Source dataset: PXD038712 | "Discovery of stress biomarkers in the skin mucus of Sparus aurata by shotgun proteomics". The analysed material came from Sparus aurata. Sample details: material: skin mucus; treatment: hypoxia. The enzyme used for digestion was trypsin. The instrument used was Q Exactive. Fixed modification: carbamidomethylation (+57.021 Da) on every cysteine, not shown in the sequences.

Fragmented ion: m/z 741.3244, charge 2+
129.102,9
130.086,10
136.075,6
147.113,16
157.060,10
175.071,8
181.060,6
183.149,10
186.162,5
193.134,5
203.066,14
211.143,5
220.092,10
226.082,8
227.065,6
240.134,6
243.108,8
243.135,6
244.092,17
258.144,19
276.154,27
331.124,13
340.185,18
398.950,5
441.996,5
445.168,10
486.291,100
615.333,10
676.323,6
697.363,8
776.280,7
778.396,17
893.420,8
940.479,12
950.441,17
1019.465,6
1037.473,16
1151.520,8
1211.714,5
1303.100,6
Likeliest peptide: SDQNSGDYEPIEK
P(correct): 99%
Share of listed intensity explained: 77%
Fragment assignments:
486.291 → y4
276.154 → y2
258.144 → y2-H2O
340.185 → int(EPI)
244.092 → int(DQ)
950.441 → y8
778.396 → y6
1037.473 → y9
147.113 → y1
203.066 → b2
331.124 → b3
183.149 → int(PI-CO)
130.086 → y1-NH3
615.333 → y5
445.168 → b4
129.102 → y1-H2O
175.071 → a2
893.420 → y7
243.108 → int(QN)
1151.520 → y10
1019.465 → y9-H2O
136.075 → imm Y
243.135 → int(IE)
211.143 → int(PI)